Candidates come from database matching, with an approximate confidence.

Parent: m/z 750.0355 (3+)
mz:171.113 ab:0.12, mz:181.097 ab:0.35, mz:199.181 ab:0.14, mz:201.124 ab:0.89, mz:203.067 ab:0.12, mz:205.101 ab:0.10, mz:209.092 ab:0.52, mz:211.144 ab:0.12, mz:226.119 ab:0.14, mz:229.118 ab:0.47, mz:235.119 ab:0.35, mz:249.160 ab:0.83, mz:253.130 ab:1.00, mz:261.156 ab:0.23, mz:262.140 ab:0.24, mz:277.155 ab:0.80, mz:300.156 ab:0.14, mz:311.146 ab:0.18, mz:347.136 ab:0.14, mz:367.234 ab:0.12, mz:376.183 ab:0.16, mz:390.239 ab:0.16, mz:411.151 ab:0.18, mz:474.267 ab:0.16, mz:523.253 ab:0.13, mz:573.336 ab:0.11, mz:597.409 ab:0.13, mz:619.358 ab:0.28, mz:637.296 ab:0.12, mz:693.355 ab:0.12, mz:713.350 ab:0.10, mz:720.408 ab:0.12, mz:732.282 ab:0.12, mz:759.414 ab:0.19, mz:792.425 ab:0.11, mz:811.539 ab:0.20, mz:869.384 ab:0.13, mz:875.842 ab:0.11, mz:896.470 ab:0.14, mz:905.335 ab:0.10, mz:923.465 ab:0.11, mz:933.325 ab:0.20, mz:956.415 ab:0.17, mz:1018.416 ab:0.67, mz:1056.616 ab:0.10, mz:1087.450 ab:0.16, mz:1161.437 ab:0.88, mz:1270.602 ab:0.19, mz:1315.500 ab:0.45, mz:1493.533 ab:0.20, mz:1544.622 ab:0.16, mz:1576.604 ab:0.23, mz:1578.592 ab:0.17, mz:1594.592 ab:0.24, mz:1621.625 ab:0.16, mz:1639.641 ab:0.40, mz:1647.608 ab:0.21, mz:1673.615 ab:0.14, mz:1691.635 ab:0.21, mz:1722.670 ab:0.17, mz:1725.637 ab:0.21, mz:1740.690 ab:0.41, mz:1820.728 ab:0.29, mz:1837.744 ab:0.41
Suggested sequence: IYLITMDQMDQHWVNVNK, probability 0.90
PTMs: none | Chemical formula: C100H154N26O29S2 | Matched intensity: 17% | Bonds covered: 8 of 17 | From protein: Substrate-binding domain-containing protein (FUT82_05760, A0A0B7GZW5) | Position in protein: 29-46 | Neutral mass: 2247.085 Da
What each peak is:
mz:171.113 ab:0.12 unassigned, mz:181.097 ab:0.35 unassigned, mz:199.181 ab:0.14 unassigned, mz:201.124 ab:0.89 unassigned, mz:203.067 ab:0.12 unassigned, mz:205.101 ab:0.10 unassigned, mz:209.092 ab:0.52 unassigned, mz:211.144 ab:0.12 unassigned, mz:226.119 ab:0.14 unassigned, mz:229.118 ab:0.47 unassigned, mz:235.119 ab:0.35 unassigned, mz:249.160 ab:0.83 a(2), mz:253.130 ab:1.00 unassigned, mz:261.156 ab:0.23 y(2), mz:262.140 ab:0.24 unassigned, mz:277.155 ab:0.80 b(2), mz:300.156 ab:0.14 unassigned, mz:311.146 ab:0.18 unassigned, mz:347.136 ab:0.14 unassigned, mz:367.234 ab:0.12 unassigned, mz:376.183 ab:0.16 unassigned, mz:390.239 ab:0.16 b(3), mz:411.151 ab:0.18 unassigned, mz:474.267 ab:0.16 y(4), mz:523.253 ab:0.13 unassigned, mz:573.336 ab:0.11 y(5), mz:597.409 ab:0.13 unassigned, mz:619.358 ab:0.28 unassigned, mz:637.296 ab:0.12 unassigned, mz:693.355 ab:0.12 unassigned, mz:713.350 ab:0.10 unassigned, mz:720.408 ab:0.12 unassigned, mz:732.282 ab:0.12 unassigned, mz:759.414 ab:0.19 y(6), mz:792.425 ab:0.11 unassigned, mz:811.539 ab:0.20 unassigned, mz:869.384 ab:0.13 unassigned, mz:875.842 ab:0.11 unassigned, mz:896.470 ab:0.14 y(7), mz:905.335 ab:0.10 unassigned, mz:923.465 ab:0.11 unassigned, mz:933.325 ab:0.20 unassigned, mz:956.415 ab:0.17 unassigned, mz:1018.416 ab:0.67 unassigned, mz:1056.616 ab:0.10 unassigned, mz:1087.450 ab:0.16 unassigned, mz:1161.437 ab:0.88 unassigned, mz:1270.602 ab:0.19 y(10), mz:1315.500 ab:0.45 unassigned, mz:1493.533 ab:0.20 unassigned, mz:1544.622 ab:0.16 unassigned, mz:1576.604 ab:0.23 unassigned, mz:1578.592 ab:0.17 unassigned, mz:1594.592 ab:0.24 unassigned, mz:1621.625 ab:0.16 unassigned, mz:1639.641 ab:0.40 unassigned, mz:1647.608 ab:0.21 unassigned, mz:1673.615 ab:0.14 unassigned, mz:1691.635 ab:0.21 unassigned, mz:1722.670 ab:0.17 unassigned, mz:1725.637 ab:0.21 unassigned, mz:1740.690 ab:0.41 unassigned, mz:1820.728 ab:0.29 unassigned, mz:1837.744 ab:0.41 unassigned

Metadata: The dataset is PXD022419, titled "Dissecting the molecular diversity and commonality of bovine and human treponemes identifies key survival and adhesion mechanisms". The sample: organism: Treponema phagedenis; material: cell pellet. Protease used: trypsin. Note that the instrument was Q Exactive.